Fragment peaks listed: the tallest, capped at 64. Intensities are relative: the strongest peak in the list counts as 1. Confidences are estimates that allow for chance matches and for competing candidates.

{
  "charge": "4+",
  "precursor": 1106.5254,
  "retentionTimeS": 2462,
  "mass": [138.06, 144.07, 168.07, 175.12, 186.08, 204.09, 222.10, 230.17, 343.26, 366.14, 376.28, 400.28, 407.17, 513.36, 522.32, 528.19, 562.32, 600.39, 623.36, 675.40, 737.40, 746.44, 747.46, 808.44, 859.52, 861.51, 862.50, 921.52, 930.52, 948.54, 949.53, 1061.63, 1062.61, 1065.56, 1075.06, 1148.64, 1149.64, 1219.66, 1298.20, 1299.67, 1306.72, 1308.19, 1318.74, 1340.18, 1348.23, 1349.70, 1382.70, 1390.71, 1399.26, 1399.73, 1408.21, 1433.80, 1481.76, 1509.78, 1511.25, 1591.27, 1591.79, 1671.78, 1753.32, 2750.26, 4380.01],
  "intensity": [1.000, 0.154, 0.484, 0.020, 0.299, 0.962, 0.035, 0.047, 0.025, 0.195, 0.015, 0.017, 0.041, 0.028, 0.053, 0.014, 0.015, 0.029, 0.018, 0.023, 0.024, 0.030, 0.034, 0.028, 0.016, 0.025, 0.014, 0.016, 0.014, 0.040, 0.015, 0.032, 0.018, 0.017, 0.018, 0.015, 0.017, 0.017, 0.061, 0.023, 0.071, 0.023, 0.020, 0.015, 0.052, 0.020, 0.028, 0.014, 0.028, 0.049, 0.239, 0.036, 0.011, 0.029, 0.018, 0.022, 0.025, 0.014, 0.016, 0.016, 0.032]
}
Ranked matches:
  (tmt)-LGLSFNSISAVDNGSLANTPHLR carrying about 1810 Da of N-glycan of unsettled composition, taking the precursor as the M+1 isotope peak (prob. 90%)
Neutral mass: 4422.072 Da
Explained peaks:
m/z 175.12: y1 +R
m/z 522.32: y4 +PHL
m/z 623.36: y5 +T
m/z 737.40: y6 +N
m/z 808.44: y7 +A
m/z 921.52: y8 +L
m/z 1065.56: y10 +GS
m/z 343.26: b1 +(tmt)-L
m/z 400.28: b2 +G
m/z 513.36: b3 +L
m/z 600.39: b4 +S
m/z 747.46: b5 +F
m/z 861.51: b6 +N
m/z 948.54: b7 +S
m/z 1061.63: b8 +I
m/z 1148.64: b9 +S
m/z 1318.74: b11 +AV
m/z 1433.80: b12 +D
m/z 1219.66: b22++
m/z 930.52: b7-H2O
m/z 138.06: ox HexNAc fragment
m/z 144.07: ox HexNAc fragment
m/z 168.07: ox HexNAc-2H2O
m/z 186.08: ox HexNAc-H2O
m/z 204.09: ox HexNAc
m/z 366.14: ox HexHexNAc
m/z 528.19: ox Hex2HexNAc
m/z 1306.72: Y0++
m/z 1509.78: Y2++
m/z 230.17: cleaved tag

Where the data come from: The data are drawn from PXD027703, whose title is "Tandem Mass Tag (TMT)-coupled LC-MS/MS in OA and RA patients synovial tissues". Material from Homo sapiens was analysed. Sample conditions: run type: fraction series; material: synovial tissue; mixed groups: rheumatoid arthritis pools and osteoarthritis pools; extract: high pH reversed-phase peptide fraction. Protease used: trypsin. Instrument: Q Exactive, HCD.